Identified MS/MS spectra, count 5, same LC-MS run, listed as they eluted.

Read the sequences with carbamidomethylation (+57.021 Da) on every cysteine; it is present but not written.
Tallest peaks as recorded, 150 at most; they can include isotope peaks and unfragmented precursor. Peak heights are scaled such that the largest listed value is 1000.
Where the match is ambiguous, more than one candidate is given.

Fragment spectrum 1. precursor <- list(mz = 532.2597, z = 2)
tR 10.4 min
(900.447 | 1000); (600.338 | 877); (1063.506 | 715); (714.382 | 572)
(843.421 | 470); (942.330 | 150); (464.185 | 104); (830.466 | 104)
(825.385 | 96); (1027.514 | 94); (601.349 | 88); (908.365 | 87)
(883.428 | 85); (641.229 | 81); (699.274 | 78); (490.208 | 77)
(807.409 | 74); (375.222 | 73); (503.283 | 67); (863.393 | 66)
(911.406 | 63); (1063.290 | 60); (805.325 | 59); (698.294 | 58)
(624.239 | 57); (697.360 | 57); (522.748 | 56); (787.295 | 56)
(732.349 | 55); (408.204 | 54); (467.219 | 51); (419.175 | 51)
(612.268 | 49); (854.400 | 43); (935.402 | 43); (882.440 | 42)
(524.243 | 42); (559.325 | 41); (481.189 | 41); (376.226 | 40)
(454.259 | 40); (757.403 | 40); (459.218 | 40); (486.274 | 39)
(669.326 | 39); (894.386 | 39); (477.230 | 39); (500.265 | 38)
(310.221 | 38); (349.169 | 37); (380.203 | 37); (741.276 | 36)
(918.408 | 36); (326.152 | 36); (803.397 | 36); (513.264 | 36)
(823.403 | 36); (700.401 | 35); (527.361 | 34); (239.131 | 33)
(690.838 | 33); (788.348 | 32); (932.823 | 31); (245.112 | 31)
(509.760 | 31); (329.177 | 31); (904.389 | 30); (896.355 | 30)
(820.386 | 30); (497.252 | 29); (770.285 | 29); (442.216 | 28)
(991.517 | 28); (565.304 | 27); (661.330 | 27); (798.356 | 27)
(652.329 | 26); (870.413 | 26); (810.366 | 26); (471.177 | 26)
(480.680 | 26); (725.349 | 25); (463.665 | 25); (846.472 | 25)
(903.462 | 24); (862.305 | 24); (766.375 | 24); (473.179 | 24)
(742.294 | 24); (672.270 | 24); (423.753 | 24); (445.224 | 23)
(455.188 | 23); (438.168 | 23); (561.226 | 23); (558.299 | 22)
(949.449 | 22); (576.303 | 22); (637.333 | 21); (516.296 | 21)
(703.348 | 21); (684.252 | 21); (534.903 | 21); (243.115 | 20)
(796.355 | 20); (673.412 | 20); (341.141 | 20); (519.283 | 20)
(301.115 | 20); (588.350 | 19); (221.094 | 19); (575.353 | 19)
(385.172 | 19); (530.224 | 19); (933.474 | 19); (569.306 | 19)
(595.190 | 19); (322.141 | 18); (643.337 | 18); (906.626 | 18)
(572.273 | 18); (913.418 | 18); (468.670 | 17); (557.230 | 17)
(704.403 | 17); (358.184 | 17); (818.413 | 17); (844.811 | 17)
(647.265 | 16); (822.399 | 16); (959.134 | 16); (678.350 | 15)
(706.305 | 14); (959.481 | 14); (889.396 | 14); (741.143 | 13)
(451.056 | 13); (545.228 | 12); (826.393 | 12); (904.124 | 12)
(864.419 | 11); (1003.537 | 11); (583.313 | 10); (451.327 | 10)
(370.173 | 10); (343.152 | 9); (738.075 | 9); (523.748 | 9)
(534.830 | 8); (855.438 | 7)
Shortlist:
- YGENPQDLK - 99%
Elemental formula: C46H70N12O17
Matched intensity: 51%
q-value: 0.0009
Neutral mass: 1062.505 Da
Residues whose order the peaks leave open: D7-K9
Peaks accounted for:
375.22 y3
503.28 y4
600.34 y5
714.38 y6
843.42 y7
900.45 y8
221.09 b2
464.19 b4
561.23 b5
583.31 y5-NH3
697.36 y6-NH3
882.44 y8-H2O
883.43 y8-NH3
442.22 y8-NH3++
672.27 b6-NH3
787.30 b7-NH3
322.14 a3
1063.51 parent
301.12 GEN internal
455.19 NPQD internal
376.23 y3 M+1

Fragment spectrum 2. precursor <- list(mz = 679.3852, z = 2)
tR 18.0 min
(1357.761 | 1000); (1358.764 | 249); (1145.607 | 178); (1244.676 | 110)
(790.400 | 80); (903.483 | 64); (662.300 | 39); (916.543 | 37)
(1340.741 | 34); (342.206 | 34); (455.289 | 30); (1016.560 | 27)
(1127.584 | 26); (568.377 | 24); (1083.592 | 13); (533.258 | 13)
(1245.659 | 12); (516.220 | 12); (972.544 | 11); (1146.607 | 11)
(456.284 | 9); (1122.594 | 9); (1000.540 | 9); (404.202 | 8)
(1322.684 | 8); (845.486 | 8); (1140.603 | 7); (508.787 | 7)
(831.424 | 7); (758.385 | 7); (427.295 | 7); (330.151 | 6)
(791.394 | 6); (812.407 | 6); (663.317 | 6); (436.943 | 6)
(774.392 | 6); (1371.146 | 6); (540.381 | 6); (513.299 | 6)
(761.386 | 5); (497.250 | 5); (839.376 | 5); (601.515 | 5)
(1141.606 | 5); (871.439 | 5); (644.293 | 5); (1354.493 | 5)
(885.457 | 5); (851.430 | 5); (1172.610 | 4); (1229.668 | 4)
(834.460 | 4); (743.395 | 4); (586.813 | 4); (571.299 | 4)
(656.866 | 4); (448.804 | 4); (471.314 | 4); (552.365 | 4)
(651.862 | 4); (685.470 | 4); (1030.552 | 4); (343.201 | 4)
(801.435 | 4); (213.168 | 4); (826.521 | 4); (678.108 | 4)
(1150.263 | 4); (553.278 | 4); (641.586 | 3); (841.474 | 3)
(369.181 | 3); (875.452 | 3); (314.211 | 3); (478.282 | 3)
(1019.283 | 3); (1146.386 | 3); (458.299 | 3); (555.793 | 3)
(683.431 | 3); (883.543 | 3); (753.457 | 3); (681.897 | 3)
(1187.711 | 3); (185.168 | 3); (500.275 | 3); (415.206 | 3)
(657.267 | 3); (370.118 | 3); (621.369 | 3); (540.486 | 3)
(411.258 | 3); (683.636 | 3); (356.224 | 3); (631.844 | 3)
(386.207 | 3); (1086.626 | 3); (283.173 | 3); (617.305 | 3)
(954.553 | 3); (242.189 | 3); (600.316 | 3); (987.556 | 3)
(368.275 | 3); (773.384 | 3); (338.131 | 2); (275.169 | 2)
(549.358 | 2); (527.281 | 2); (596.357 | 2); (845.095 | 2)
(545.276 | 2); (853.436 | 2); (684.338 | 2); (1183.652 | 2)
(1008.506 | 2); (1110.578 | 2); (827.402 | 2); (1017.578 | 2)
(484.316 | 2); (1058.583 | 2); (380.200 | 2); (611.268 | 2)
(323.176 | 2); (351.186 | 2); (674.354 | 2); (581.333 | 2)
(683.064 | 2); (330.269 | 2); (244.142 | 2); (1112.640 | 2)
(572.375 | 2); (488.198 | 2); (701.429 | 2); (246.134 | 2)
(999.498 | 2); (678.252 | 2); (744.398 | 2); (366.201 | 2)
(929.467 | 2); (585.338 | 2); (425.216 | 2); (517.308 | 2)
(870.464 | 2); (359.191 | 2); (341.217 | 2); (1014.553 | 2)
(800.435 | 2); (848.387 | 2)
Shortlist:
- IVEILKEEEGAK - 99%
Elemental formula: C60H104N14O21
Matched intensity: 80%
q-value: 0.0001
Neutral mass: 1356.756 Da
Residues whose order the peaks leave open: A11-K12
Peaks accounted for:
275.17 y3
533.26 y5
662.30 y6
790.40 y7
903.48 y8
1016.56 y9
508.79 y9++
1145.61 y10
1244.68 y11
342.21 b3
455.29 b4
568.38 b5
954.55 b8
1083.59 b9
1140.60 b10
386.21 y4-H2O
644.29 y6-H2O
773.38 y7-NH3
885.46 y8-H2O
500.28 y9-NH3++
1127.58 y10-H2O
1122.59 b10-H2O
185.17 a2
314.21 a3
427.30 a4
540.38 a5
1357.76 parent
484.32 EILK internal
1141.61 b10 M+1
1146.61 y10 M+1
1358.76 parent M+1

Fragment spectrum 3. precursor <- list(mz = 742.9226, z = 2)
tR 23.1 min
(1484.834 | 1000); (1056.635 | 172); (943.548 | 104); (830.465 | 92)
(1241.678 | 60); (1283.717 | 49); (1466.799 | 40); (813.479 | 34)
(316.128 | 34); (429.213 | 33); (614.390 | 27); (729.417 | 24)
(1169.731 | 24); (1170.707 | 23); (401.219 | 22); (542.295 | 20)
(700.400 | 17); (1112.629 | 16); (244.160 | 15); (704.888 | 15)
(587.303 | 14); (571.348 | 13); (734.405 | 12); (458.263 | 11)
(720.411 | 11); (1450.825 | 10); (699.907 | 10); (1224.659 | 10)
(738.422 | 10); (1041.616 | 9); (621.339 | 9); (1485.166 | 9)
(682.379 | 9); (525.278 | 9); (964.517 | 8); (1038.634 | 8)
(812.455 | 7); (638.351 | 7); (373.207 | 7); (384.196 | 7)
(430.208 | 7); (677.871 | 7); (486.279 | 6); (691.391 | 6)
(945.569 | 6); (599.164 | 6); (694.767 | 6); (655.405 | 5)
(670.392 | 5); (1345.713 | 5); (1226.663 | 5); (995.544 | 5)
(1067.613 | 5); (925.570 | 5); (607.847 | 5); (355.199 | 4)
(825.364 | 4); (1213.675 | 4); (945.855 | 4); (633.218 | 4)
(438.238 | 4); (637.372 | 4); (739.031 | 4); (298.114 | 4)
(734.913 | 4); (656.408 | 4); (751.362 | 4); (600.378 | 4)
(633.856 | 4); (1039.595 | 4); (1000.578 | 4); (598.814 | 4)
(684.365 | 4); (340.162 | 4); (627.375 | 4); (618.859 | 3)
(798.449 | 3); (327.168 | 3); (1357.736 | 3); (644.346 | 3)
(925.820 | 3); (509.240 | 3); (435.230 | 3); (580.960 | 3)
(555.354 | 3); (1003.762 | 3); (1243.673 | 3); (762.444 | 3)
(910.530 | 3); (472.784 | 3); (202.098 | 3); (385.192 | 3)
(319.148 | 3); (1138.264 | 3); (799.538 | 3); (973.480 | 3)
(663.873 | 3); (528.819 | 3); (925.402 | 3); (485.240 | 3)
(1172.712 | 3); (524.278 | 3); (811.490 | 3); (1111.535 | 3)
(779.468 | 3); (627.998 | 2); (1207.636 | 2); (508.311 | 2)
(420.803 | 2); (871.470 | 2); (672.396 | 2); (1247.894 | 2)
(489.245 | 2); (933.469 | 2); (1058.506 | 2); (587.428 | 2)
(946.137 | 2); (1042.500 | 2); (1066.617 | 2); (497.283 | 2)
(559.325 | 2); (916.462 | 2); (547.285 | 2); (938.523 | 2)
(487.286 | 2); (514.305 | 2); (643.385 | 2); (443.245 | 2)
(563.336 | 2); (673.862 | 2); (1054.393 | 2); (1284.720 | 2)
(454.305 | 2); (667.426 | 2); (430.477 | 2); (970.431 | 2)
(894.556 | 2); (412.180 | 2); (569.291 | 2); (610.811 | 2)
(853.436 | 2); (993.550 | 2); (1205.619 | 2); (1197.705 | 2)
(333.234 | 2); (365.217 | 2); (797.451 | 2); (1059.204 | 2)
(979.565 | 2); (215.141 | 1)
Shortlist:
- SNNILLTDKLEPK - 99%
Elemental formula: C65H113N17O22
Matched intensity: 72%
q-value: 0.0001
Neutral mass: 1483.831 Da
Residues whose order the peaks leave open: S1-N3, K9-L10, P12-K13
Peaks accounted for:
373.21 y3
614.39 y5
729.42 y6
830.47 y7
943.55 y8
1056.64 y9
528.82 y9++
316.13 b3
429.21 b4
542.30 b5
1112.63 b10
1241.68 b11
621.34 b11++
355.20 y3-H2O
812.46 y7-H2O
298.11 b3-H2O
412.18 b4-NH3
637.37 b6-H2O
638.35 b6-NH3
738.42 b7-H2O
1224.66 b11-NH3
401.22 a4
734.41 parent-NH3++
1484.83 parent
454.31 NILL internal
458.26 LTDK internal
734.91 parent-NH3++ M+1

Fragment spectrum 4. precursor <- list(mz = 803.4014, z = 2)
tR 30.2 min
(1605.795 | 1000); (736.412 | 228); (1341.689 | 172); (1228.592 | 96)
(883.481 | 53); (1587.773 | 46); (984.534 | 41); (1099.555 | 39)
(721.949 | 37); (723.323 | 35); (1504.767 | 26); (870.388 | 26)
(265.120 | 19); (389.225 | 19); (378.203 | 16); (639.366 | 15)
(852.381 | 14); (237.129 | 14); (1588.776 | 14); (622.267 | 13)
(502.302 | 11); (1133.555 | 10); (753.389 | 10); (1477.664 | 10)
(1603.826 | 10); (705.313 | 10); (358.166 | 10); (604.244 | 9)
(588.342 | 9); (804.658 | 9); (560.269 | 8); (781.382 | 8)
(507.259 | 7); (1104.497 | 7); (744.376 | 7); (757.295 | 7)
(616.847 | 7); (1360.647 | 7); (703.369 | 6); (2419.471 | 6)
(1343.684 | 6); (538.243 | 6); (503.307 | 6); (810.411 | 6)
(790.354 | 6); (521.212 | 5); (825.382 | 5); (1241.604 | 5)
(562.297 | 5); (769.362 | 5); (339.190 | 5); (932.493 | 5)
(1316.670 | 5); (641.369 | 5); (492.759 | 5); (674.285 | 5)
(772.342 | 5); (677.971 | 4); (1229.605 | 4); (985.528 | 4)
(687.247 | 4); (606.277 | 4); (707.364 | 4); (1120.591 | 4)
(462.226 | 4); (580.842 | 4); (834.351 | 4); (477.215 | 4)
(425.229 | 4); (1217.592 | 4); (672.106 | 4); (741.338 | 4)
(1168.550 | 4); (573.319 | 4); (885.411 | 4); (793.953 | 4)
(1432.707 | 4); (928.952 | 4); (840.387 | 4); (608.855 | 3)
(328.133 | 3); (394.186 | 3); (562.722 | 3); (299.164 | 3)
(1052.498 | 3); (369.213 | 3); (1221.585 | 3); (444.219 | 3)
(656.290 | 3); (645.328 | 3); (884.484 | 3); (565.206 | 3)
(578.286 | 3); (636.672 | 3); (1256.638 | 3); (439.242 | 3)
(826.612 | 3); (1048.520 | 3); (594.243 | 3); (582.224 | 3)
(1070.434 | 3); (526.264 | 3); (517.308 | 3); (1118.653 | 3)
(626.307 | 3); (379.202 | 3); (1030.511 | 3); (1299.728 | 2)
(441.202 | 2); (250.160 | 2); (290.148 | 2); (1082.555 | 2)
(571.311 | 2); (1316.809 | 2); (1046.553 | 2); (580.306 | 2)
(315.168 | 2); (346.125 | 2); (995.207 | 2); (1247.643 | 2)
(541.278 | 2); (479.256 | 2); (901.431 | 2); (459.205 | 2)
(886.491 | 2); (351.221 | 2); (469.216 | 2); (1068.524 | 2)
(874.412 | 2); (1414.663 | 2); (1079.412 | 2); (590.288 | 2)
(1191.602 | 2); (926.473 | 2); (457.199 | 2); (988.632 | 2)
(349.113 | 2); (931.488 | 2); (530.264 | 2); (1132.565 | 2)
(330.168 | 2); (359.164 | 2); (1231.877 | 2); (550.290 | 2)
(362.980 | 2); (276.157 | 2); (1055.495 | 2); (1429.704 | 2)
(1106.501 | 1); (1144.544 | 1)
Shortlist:
- TYLEDTFPHLVDR - 99%
Elemental formula: C73H108N18O23
Matched intensity: 77%
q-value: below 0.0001
Neutral mass: 1604.788 Da
Residues whose order the peaks leave open: D12-R13
Peaks accounted for:
290.15 y2
502.30 y4
639.37 y5
736.41 y6
883.48 y7
984.53 y8
492.76 y8++
1099.56 y9
550.29 y9++
1228.59 y10
1341.69 y11
1504.77 y12
265.12 b2
378.20 b3
622.27 b5
723.32 b6
870.39 b7
1104.50 b9
1217.59 b10
1316.67 b11
541.28 y9-H2O++
744.38 y12-NH3++
705.31 b6-H2O
852.38 b7-H2O
237.13 a2
1605.80 parent
346.13 EDT internal
562.30 PHLVD internal
503.31 y4 M+1
884.48 y7 M+1
1229.61 y10 M+1

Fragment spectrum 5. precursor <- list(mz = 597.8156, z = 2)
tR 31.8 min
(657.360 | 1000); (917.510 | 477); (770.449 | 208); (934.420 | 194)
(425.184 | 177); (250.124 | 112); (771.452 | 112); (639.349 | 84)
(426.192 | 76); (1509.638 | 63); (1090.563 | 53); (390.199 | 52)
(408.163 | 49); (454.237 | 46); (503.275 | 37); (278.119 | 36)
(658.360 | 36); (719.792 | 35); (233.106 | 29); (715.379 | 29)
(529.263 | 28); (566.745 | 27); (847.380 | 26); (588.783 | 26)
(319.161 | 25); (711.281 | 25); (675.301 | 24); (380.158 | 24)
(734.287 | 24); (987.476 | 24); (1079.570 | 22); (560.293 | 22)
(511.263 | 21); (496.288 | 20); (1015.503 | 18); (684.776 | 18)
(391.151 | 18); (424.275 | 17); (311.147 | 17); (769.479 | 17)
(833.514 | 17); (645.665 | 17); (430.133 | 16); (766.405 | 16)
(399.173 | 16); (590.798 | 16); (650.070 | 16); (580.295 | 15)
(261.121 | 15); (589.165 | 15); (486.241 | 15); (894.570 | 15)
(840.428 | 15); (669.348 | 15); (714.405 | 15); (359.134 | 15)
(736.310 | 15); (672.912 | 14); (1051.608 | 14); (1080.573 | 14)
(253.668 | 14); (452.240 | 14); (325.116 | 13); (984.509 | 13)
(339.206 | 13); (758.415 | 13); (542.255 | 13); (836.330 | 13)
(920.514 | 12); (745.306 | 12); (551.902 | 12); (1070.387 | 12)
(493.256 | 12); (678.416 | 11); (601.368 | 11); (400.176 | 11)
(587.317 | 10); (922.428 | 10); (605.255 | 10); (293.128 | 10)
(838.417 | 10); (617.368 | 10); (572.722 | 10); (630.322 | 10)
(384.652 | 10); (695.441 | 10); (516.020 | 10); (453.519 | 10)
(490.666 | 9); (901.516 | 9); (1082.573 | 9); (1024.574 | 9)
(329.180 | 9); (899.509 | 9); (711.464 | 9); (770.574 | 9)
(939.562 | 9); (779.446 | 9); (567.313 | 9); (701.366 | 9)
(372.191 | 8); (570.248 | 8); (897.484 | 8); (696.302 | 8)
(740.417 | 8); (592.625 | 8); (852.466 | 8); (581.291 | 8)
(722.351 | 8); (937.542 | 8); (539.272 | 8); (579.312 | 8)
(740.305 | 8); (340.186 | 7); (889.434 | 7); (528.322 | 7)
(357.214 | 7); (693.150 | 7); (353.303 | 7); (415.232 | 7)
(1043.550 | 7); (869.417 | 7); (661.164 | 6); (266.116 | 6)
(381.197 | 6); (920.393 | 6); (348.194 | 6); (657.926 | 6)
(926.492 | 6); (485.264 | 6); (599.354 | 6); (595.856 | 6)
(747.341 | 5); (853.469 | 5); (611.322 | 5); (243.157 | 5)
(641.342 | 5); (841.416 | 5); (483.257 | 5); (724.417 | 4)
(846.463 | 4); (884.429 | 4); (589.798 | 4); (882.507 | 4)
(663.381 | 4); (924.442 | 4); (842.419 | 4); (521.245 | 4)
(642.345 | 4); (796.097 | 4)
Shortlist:
- NYFLPGLADGK - 99%
Elemental formula: C56H83N13O16
Matched intensity: 57%
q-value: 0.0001
Neutral mass: 1193.617 Da
Residues whose order the peaks leave open: N1-Y2, D9-K11
Peaks accounted for:
319.16 y3
390.20 y4
503.28 y5
560.29 y6
657.36 y7
329.18 y7++
770.45 y8
917.51 y9
278.12 b2
425.18 b3
372.19 y4-H2O
485.26 y5-H2O
639.35 y7-H2O
899.51 y9-H2O
408.16 b3-NH3
521.25 b4-NH3
675.30 b6-NH3
250.12 a2
339.21 PGLA internal
415.23 FLPG internal
658.36 y7 M+1
771.45 y8 M+1

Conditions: The material is from Phytophthora nicotianae. Sample details: material: zoospore flagella membrane fraction; time: zoospore stage; medium: V8 liquid medium, then 2% water agar for 7 days, zoospores released in water; extract: membrane-enriched (Mem-PER), SDS-PAGE gel band in-gel tryptic digest. Proteolysis: trypsin. Run on timsTOF Pro.